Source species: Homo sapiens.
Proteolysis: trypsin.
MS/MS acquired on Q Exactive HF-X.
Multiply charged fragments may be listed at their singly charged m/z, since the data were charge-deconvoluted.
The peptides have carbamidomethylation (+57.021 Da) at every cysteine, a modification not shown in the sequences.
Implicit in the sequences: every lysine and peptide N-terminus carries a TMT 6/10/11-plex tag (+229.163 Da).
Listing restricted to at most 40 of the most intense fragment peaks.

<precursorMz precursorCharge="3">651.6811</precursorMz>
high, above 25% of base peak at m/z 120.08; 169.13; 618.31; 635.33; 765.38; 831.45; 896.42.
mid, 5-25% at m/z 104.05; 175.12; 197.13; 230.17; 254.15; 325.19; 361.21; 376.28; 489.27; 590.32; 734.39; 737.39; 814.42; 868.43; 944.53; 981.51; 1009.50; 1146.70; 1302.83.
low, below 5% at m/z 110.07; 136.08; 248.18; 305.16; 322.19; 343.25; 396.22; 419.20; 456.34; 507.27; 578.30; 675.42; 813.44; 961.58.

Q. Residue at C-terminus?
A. It is arginine (R).

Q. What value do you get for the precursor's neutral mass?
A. That works out to 1952.021 Da: (m/z − 1.00728) × 3.

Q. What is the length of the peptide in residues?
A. Residues: 15.

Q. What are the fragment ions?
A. y1 175.12, y2 322.19, y4 507.27, y5 578.30, y6 635.33, y7 734.39, y8 831.45, y9 944.53, b1 361.21, b2 489.27, b3 618.31, b4 765.38, b5 896.42, b6 1009.50, y2-NH3 305.16, y3-NH3 419.20, y8-NH3 814.42, a3 590.32, a4 737.39, a5 868.43, a6 981.51, int(PV-CO) 169.13, int(PV) 197.13, int(PVG) 254.15, int(PVGA) 325.19, int(PVGAA) 396.22, Imm-M 104.05, Imm-F 120.08, whole tag 230.17

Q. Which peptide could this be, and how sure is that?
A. MQEFMILPVGAANFR
Probability: 99%
Competing matches: none in contention